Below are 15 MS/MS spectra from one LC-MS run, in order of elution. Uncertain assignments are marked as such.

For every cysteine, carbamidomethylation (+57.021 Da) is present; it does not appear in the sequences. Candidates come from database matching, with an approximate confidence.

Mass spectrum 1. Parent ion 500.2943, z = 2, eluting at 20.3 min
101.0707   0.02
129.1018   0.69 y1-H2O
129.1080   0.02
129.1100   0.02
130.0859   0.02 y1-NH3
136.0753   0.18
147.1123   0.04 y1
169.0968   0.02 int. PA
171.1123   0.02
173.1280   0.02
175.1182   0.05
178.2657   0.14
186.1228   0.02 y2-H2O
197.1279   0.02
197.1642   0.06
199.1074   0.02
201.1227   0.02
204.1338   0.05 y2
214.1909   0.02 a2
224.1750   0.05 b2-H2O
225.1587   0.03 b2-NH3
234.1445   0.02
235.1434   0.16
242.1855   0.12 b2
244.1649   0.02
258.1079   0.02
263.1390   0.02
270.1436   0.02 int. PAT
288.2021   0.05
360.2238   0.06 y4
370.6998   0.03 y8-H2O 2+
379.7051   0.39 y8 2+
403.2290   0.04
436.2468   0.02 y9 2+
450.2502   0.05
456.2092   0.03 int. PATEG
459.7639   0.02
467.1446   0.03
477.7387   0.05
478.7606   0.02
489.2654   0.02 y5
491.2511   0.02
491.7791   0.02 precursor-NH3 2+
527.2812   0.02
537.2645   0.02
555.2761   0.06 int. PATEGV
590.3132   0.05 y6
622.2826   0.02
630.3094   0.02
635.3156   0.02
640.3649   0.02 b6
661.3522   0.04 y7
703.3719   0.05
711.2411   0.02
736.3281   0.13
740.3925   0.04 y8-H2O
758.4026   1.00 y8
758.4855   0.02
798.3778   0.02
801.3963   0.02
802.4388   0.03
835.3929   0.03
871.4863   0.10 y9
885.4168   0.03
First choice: KLPATEGVGK
Probability: 99%
Other contenders: n/a
Molecular formula: C44H78N12O14 | Precursor mass error: -2.0 ppm | Cleavages seen: 8 of 9 | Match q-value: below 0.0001

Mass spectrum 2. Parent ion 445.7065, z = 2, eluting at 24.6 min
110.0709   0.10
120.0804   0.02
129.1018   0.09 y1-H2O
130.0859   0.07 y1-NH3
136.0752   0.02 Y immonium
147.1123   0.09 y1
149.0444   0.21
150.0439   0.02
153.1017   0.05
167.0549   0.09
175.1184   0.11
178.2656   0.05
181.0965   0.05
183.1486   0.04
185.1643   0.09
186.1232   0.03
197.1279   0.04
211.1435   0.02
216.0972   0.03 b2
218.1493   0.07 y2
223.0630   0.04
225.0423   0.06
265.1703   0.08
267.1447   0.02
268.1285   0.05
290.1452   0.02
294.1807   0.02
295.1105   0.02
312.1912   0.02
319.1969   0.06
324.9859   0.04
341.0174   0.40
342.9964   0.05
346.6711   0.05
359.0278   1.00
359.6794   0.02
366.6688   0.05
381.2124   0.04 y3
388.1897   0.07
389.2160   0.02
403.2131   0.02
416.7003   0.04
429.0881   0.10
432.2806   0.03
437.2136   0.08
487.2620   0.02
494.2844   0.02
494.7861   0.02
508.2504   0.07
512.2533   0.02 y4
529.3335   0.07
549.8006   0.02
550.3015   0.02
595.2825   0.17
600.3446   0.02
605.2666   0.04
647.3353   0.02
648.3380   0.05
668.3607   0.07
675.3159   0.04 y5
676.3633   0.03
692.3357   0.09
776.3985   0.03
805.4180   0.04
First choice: TNYMYAK
Probability: 90%
Other contenders: n/a
Molecular formula: C40H59N9O12S | Precursor mass error: -2.2 ppm | Cleavages seen: 5 of 6 | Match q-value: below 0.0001

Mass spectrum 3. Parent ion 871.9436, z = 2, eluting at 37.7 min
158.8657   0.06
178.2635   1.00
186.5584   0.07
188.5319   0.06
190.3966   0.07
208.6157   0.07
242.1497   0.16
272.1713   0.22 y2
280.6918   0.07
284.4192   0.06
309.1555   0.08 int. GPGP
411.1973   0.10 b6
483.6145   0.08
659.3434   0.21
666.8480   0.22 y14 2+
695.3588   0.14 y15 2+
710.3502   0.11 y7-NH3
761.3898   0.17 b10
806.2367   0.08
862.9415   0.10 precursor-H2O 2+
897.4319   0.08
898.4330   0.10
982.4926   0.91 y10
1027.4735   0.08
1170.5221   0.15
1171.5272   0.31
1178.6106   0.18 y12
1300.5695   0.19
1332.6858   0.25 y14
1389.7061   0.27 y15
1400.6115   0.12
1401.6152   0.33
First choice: GPAGAGPGPVPGTGTAPEPR
Probability: 90%
Other contenders: n/a
Molecular formula: C75H119N23O25 | Precursor mass error: -1.2 ppm | Cleavages seen: 5 of 19 | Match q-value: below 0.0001
Probable co-eluting peptide: GAIVTEGSETSTEGFQK, 2+, precursor 870.92. Ions: b3 = 242.15 | y8 = 897.43 | y11 = 1170.52 | y13 = 1400.61

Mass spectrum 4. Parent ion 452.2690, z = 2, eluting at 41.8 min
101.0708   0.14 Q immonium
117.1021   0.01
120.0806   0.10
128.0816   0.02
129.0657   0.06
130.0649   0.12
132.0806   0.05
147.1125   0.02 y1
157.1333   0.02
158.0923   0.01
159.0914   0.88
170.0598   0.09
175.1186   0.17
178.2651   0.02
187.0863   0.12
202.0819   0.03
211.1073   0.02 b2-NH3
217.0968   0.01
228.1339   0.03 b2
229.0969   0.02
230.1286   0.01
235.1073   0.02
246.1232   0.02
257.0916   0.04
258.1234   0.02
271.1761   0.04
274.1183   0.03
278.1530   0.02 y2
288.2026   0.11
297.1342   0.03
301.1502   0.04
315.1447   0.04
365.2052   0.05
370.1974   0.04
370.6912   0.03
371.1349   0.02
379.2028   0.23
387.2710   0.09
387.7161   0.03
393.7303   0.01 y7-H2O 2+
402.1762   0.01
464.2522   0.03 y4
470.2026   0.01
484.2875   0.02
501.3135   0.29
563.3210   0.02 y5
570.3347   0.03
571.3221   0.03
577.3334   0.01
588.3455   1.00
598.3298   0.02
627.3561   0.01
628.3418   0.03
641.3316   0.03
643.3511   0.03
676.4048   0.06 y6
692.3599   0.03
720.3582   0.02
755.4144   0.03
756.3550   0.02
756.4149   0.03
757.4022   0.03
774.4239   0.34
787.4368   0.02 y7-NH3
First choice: VQLVSVMK
Probability: 90%
Other contenders: n/a
Molecular formula: C40H74N10O11S | Precursor mass error: -2.7 ppm | Cleavages seen: 5 of 7 | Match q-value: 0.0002
Probable co-eluting peptide: GAWSNVLR, 2+, precursor 451.74. Ions: b2 = 129.07 | y1 = 175.12 | y2 = 288.20 | b3 = 315.14 | y3 = 387.27 | b4 = 402.18 | y4 = 501.31 | y5 = 588.35 | y6 = 774.42

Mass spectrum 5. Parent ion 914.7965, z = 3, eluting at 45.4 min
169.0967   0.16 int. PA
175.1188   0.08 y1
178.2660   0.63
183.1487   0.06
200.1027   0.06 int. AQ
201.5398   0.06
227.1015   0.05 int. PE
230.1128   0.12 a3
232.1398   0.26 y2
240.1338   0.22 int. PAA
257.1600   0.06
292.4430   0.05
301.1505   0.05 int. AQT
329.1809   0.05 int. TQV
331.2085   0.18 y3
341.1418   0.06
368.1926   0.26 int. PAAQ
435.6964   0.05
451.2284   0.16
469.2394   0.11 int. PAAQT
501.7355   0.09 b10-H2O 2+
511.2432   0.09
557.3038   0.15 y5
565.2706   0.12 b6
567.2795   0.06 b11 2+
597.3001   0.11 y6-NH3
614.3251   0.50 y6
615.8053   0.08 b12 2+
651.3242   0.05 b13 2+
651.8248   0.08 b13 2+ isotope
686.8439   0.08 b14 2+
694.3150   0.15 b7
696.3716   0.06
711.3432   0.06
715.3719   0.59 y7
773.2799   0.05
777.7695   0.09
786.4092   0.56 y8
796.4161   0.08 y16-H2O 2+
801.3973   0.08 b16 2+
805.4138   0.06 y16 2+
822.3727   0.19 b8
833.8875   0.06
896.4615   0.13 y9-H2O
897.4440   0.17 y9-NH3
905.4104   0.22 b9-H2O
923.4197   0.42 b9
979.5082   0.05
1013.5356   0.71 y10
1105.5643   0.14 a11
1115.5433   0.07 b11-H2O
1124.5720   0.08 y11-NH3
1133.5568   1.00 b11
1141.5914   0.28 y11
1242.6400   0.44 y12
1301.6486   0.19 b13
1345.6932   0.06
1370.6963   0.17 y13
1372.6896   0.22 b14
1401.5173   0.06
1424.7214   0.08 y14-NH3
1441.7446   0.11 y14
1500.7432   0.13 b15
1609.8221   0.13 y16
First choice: AEGLGHEQTPLPAAQTQVQATGPEVGR
Probability: 99%
Other contenders: n/a
Molecular formula: C116H188N36O41 | Precursor mass error: -2.0 ppm | Cleavages seen: 18 of 26 | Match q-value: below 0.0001

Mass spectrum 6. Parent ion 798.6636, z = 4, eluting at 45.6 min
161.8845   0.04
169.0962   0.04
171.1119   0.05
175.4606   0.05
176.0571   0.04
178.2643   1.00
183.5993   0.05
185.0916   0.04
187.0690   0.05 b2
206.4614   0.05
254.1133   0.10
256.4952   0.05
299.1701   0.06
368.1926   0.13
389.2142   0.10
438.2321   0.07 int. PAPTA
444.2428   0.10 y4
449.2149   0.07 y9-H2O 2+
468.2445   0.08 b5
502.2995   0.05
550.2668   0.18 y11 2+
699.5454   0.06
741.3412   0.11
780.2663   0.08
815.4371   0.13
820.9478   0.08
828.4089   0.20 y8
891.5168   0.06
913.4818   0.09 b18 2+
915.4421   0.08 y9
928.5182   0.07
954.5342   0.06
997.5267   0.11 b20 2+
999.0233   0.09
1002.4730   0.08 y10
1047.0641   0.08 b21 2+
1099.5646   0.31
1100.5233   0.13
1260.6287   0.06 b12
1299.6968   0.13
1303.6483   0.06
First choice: ADPALLNNHSNLKPAPTAPAVPSSPDATPEAK
Probability: 90%
Other contenders: n/a
Molecular formula: C139H223N39O47 | Precursor mass error: -0.2 ppm | Cleavages seen: 10 of 31 | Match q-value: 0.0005

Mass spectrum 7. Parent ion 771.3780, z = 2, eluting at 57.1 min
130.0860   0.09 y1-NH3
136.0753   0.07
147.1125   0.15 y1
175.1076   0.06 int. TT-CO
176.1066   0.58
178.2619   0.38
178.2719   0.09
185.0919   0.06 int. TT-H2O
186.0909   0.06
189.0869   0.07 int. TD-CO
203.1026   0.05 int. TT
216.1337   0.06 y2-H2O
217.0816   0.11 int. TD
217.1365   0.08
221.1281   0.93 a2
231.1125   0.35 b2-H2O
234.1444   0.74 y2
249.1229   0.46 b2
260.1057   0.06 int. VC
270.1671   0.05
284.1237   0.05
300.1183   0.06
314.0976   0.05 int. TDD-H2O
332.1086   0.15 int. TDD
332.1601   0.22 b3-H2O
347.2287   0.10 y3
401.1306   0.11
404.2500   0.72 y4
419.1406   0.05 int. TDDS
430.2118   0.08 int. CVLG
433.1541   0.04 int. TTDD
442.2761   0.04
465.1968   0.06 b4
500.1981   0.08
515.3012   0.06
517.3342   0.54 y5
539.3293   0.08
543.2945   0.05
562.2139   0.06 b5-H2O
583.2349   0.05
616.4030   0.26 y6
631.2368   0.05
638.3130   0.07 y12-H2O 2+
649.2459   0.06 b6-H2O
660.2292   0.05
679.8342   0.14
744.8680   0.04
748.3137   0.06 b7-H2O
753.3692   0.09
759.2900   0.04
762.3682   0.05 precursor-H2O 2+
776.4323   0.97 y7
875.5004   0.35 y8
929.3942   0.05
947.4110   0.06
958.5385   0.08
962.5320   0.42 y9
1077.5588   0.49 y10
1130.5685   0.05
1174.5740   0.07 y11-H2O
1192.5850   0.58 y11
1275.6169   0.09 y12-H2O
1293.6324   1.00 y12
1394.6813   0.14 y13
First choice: FTTDDSVCVLGISK
Probability: 99%
Other contenders: n/a
Molecular formula: C66H108N16O24S | Precursor mass error: -1.9 ppm | Cleavages seen: 13 of 13 | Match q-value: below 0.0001

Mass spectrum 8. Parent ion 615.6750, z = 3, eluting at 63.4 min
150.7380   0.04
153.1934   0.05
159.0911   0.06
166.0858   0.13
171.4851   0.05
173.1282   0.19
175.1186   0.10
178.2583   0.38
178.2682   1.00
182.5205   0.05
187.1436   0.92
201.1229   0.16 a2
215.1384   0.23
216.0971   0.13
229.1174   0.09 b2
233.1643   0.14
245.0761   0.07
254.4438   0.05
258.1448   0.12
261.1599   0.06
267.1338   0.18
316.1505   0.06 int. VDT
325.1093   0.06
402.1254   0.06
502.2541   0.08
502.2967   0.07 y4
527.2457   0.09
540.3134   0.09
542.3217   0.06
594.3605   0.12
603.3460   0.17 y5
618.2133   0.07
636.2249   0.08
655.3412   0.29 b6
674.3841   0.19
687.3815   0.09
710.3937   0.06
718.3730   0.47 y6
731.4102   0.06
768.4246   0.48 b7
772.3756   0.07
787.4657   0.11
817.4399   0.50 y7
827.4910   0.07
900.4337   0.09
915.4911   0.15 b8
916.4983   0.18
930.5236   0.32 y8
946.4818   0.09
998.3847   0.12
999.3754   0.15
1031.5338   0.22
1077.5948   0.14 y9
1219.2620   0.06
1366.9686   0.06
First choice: DLKPSNIFLVDTNQIK
Probability: 99%
Other contenders: n/a
Molecular formula: C83H137N21O26 | Precursor mass error: -0.6 ppm | Cleavages seen: 8 of 15 | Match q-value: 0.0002

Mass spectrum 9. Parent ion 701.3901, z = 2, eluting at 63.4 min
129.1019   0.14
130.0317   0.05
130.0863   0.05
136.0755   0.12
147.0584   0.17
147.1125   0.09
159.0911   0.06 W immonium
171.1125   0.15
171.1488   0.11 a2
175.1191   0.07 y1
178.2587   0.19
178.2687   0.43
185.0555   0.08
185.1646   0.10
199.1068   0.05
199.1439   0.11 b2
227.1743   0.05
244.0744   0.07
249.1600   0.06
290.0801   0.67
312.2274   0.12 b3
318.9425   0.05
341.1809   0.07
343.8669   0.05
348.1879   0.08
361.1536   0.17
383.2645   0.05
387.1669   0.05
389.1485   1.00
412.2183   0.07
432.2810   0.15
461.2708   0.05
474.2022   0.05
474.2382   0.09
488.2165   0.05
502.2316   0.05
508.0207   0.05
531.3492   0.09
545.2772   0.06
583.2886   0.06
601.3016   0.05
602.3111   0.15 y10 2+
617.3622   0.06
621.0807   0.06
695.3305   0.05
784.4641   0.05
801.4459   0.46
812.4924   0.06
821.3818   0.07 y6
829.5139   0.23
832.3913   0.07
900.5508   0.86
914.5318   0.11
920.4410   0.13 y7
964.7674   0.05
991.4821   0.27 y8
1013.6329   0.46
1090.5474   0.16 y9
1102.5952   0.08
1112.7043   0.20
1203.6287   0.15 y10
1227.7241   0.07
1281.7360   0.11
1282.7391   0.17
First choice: VVLVAVETWTER
Probability: 90%
Other contenders: n/a
Molecular formula: C64H104N16O19 | Precursor mass error: -0.5 ppm | Cleavages seen: 6 of 11 | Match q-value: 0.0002

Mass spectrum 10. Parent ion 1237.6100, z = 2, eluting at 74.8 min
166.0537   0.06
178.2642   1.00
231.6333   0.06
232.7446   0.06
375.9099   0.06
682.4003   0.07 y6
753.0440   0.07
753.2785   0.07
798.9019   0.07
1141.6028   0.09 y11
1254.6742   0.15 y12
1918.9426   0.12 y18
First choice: DGVANVSFEDSVISLSGDHSIIGR
Probability: 60%
Other contenders: n/a

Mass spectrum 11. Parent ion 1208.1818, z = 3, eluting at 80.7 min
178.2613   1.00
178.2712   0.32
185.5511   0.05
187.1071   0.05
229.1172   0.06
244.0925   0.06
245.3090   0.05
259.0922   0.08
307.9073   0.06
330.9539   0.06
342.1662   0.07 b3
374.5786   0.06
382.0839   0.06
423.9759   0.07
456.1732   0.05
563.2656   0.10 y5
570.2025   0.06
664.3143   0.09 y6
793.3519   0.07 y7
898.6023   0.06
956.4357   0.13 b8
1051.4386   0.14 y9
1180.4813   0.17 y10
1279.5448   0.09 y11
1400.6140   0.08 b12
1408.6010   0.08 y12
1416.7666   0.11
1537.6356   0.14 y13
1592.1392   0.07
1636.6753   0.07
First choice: [Acetyl]-ADIDNKEQSELDQDLDDVEEVEEEETGEETK
Probability: 90%
Other contenders: n/a
Molecular formula: C146H228N36O71 | Precursor mass error: -2.8 ppm | Cleavages seen: 11 of 30 | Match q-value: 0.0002

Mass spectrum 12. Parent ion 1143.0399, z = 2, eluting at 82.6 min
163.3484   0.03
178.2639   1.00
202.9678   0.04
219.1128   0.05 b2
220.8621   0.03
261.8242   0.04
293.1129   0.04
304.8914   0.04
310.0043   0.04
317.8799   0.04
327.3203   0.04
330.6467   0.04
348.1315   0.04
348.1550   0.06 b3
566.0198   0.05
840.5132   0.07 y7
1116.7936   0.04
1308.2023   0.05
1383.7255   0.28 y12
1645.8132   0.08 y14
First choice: FAEYEDFPETSEPVWILGR
Probability: 90%
Other contenders: n/a
Molecular formula: C107H149N23O33 | Precursor mass error: -1.6 ppm | Cleavages seen: 5 of 18 | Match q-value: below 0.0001

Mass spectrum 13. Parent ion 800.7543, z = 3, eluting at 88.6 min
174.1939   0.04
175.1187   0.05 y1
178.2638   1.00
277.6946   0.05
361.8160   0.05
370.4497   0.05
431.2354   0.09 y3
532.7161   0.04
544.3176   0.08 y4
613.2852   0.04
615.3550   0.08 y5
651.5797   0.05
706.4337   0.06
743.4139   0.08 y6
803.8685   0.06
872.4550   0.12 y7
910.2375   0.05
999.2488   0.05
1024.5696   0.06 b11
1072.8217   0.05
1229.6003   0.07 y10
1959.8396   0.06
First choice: KAEALAQIGAAFEDLEQALQQR
Probability: 90%
Other contenders: n/a
Molecular formula: C104H170N30O35 | Precursor mass error: -1.4 ppm | Cleavages seen: 8 of 21 | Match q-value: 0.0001

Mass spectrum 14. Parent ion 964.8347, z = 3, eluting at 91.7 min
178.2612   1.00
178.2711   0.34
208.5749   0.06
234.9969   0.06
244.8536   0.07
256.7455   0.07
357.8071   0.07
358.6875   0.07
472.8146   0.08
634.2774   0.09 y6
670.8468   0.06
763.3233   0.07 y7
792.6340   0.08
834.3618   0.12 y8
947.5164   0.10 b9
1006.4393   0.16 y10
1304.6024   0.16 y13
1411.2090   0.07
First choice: TPPPELLQALTTVGGIGQLTAAEEESGGR
Probability: 60%
Other contenders: n/a

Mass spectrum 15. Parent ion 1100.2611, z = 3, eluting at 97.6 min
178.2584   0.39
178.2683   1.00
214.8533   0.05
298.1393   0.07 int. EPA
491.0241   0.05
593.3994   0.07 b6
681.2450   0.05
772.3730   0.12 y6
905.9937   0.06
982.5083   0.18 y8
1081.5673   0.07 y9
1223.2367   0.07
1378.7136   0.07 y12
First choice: LGVPLLPLTPAVYTGAVEEPAEVPIPEQGWR
Probability: 60%
Other contenders: n/a

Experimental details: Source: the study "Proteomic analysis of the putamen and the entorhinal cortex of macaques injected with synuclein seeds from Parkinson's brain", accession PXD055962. Putamen and entorhinal cortex patches lysed in RIPA; 5 µg protein short SDS-PAGE, in-gel trypsin digestion, peptide extraction; label-free LC-MS/MS on Orbitrap Fusion Lumos. Experimental condition: organism: Papio (baboon). Proteins were cut into peptides with trypsin. Fragmentation by HCD; spectra measured on Orbitrap Fusion Lumos.